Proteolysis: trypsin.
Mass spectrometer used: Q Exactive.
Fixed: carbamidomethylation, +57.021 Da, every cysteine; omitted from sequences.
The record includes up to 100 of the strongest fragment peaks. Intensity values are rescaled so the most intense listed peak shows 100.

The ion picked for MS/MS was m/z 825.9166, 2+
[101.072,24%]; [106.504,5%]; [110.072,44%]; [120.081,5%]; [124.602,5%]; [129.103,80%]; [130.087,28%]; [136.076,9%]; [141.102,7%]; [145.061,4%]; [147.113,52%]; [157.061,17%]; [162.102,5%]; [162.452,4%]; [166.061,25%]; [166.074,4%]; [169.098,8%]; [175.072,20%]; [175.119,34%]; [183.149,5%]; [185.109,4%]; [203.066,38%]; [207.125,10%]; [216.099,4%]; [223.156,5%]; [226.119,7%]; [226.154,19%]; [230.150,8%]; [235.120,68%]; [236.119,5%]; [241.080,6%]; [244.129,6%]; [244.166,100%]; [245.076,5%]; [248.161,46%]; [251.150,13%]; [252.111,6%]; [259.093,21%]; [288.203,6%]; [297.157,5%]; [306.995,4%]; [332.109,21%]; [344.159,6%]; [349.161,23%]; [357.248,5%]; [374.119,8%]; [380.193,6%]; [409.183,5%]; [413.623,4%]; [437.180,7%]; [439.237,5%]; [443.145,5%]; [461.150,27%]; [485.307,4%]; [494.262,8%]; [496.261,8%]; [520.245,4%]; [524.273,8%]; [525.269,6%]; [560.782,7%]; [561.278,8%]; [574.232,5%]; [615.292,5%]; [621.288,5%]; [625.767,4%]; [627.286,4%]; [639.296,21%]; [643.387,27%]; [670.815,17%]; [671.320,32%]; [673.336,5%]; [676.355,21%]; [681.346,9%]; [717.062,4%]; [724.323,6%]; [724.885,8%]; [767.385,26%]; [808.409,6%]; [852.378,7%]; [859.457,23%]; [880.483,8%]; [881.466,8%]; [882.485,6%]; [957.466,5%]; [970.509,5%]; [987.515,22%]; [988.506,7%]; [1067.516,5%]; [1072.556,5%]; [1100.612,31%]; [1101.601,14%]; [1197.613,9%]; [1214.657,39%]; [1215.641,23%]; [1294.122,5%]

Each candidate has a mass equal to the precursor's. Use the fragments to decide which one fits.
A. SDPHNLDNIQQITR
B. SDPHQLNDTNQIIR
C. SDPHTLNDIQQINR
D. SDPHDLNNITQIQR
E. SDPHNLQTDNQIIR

E
Per candidate, the matched b and y ions number 9 for A, 10 for B, 6 for C, 6 for D and 13 for E.

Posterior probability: 0.99
Explained peaks:
mz,ion
101.072,immonium Q
110.072,immonium H
175.072,a2
175.119,y1
203.066,b2
288.203,y2
349.161,internal PHN
409.183,a4
437.180,b4
494.262,y8²⁺
625.767,b11²⁺
643.387,y5
676.355,y11²⁺
724.885,y12²⁺
859.457,y7
970.509,y8-NH3
987.515,y8
1100.612,y9
1197.613,y10-NH3
1214.657,y10